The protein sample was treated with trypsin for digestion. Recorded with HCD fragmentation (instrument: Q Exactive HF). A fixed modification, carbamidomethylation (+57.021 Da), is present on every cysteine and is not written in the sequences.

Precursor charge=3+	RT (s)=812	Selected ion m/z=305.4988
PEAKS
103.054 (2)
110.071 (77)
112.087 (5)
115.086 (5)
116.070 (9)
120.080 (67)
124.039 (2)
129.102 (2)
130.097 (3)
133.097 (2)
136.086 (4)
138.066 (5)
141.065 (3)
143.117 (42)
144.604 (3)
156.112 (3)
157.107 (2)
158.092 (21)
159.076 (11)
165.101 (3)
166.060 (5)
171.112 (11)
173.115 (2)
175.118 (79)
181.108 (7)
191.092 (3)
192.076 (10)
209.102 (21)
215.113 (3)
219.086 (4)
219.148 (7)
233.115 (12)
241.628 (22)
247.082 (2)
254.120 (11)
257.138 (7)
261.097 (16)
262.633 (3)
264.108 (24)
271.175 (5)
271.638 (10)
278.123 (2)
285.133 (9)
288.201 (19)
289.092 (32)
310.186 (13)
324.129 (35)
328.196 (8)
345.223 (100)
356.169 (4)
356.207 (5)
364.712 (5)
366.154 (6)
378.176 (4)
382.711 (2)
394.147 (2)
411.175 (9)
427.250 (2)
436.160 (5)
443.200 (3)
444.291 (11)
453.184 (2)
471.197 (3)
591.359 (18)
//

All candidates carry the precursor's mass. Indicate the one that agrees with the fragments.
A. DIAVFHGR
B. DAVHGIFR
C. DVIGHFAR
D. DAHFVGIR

Answer: D
The number of matched b and y ions is 1 for A, 2 for B, 1 for C and 10 for D.

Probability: 99%
Ions assigned: [(345.223, "y3"), (175.118, "y1"), (110.071, "imm(H)"), (120.080, "imm(F)"), (143.117, "int(GI-CO)"), (324.129, "b3"), (158.092, "y1-NH3"), (209.102, "int(AH)"), (288.201, "y2"), (591.359, "y5"), (171.112, "int(GI)"), (159.076, "a2"), (444.291, "y4"), (285.133, "int(HF)"), (328.196, "y3-NH3"), (181.108, "int(AH-CO)"), (257.138, "int(HF-CO)"), (271.175, "y2-NH3"), (364.712, "y6^2"), (112.087, "imm(R-NH3)"), (356.169, "int(AHF)"), (144.604, "y2^2"), (471.197, "b4"), (443.200, "a4"), (157.107, "y1-H2O"), (173.115, "y3^2"), (453.184, "b4-H2O")]